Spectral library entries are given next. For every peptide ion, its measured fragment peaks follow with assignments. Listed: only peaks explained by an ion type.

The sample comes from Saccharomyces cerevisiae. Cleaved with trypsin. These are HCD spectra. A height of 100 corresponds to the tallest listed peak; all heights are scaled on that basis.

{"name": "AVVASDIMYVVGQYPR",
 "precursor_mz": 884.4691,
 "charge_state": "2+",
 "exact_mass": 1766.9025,
 "masses": [136.077,143.119,171.114,175.120,270.183,272.174,341.222,435.240,543.283,620.321,719.389,818.458,981.525,1112.565,1225.651,1340.679,1427.710,1498.748],
 "heights": [19,35,62,20,51,22,100,15,16,72,43,46,63,89,28,25,44,27],
 "annotation": ["imm. Y","a2+","b2+","y1+","b3+","y2+","b4+","y3+","b6+","y5+","y6+","y7+","y8+","y9+","y10+","y11+","y12+","y13+"]}
Chance of being right: 99%

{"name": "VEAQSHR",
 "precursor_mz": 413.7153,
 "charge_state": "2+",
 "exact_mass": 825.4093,
 "masses": [84.045,101.072,102.056,110.072,112.088,158.094,175.120,200.105,201.125,225.100,229.120,255.627,295.154,299.659,312.181,355.176,364.180,382.187,399.214,510.247,527.273,580.300,581.285,598.311,709.344,710.332,727.354],
 "heights": [8,5,14,35,5,10,40,4,67,4,40,5,4,8,8,17,3,5,29,6,23,3,10,100,8,4,45],
 "annotation": ["imm. E-H2O","imm. Q","imm. E","imm. H","imm. R-NH3","y1-NH3+","y1+","internal-AQ","a2+","internal-SH","b2+","y4-NH3++","y2-NH3+","y5++","y2+","y6-H2O++","y6++","y3-NH3+","y3+","y4-NH3+","y4+","y5-H2O+","y5-NH3+","y5+","y6-H2O+","y6-NH3+","y6+"]}
Chance of being right: 99%

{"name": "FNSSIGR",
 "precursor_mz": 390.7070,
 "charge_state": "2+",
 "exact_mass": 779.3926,
 "masses": [86.097,87.056,112.088,120.082,158.094,175.121,202.085,215.116,232.143,234.126,245.095,262.122,328.202,345.229,432.262,519.295,616.318,633.339],
 "heights": [10,2,2,100,3,9,2,5,8,2,6,4,2,6,4,10,3,3],
 "annotation": ["imm. L/I","imm. N","imm. R-NH3","imm. F","y1-NH3+","y1+","internal-NS","y2-NH3+","y2+","a2+","b2-NH3+","b2+","y3-NH3+","y3+","y4+","y5+","y6-NH3+","y6+"]}
Chance of being right: 99%

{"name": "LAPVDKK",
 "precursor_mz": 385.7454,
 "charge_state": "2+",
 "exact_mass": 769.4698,
 "masses": [70.066,72.081,84.081,86.097,88.040,129.103,130.087,147.114,157.135,185.130,275.210,284.679,293.684,312.158,343.201,390.238,440.254,489.308,586.361],
 "heights": [78,24,68,100,7,94,32,51,50,24,34,14,61,27,7,20,14,18,45],
 "annotation": ["imm. P","imm. V","imm. K-NH3","imm. L/I","imm. D","y1-H2O+","y1-NH3+","y1+","a2+","b2+","y2+","y5-H2O++","y5++","internal-PVD","internal-VDK","y3+","internal-PVDK","y4+","y5+"]}
Chance of being right: 98%

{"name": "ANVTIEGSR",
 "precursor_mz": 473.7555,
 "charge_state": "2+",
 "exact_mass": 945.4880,
 "masses": [84.045,86.097,87.056,102.056,158.094,169.062,175.121,186.089,285.158,319.176,368.197,369.181,431.193,448.219,561.304,662.353,761.422],
 "heights": [6,15,4,6,12,28,22,100,10,28,7,8,4,35,46,78,26],
 "annotation": ["imm. E-H2O","imm. L/I","imm. N","imm. E","a2+","b2-NH3+","y1+","b2+","b3+","y3+","b4-H2O+","b4-NH3+","y4-NH3+","y4+","y5+","y6+","y7+"]}
Chance of being right: 99%